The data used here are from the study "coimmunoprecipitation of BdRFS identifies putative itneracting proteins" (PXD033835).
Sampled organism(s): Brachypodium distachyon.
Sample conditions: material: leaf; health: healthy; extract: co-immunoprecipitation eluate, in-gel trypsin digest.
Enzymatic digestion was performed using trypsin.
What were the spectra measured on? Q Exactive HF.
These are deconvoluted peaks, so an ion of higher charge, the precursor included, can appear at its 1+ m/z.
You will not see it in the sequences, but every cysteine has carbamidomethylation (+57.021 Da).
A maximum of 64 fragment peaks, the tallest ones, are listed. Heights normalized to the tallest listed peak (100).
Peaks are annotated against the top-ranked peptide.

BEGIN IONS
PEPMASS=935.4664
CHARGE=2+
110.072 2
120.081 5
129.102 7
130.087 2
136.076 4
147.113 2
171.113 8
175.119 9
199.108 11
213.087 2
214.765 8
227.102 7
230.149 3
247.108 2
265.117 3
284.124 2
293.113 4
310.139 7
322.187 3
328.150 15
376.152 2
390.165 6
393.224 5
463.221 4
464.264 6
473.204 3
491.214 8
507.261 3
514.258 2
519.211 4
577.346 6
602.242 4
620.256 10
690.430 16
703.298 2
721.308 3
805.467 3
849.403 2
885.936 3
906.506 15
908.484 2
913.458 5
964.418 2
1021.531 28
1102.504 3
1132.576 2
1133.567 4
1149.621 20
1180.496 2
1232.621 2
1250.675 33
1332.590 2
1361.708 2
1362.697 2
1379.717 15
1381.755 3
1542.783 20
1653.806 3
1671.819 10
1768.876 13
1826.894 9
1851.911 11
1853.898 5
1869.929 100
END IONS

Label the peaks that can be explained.
Imm-F: 120.081
Imm-Y: 136.076
a2: 171.113
y1: 175.119
b2: 199.108
int PE: 227.102
int TK: 230.149
int EY-CO: 265.117
int EY: 293.113
b3-H2O: 310.139
y2: 322.187
b3: 328.150
int PEY: 390.165
y3: 393.224
a4: 463.221
y4: 464.264
b4-H2O: 473.204
b4: 491.214
int PEYE: 519.211
y5: 577.346
b5-H2O: 602.242
b5: 620.256
y6: 690.430
b6-H2O: 703.298
b6: 721.308
b7: 849.403
y8: 906.506
b8: 964.418
y9: 1021.531
y10: 1149.621
b10: 1180.496
y11: 1250.675
y12-H2O: 1361.708
y12-NH3: 1362.697
y12: 1379.717
y13: 1542.783
y14-H2O: 1653.806
y14: 1671.819
y15: 1768.876
precursor: 1869.929

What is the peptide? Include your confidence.
TPEYETKDTDILAAFR
Match confidence: 99%

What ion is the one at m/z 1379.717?
The ion at m/z 1379.717 is y12, corresponding to the last 12 residues (ETKDTDILAAFR), charge 1+.

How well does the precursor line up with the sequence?
The expected m/z is 935.4651, making the error +1.4 ppm.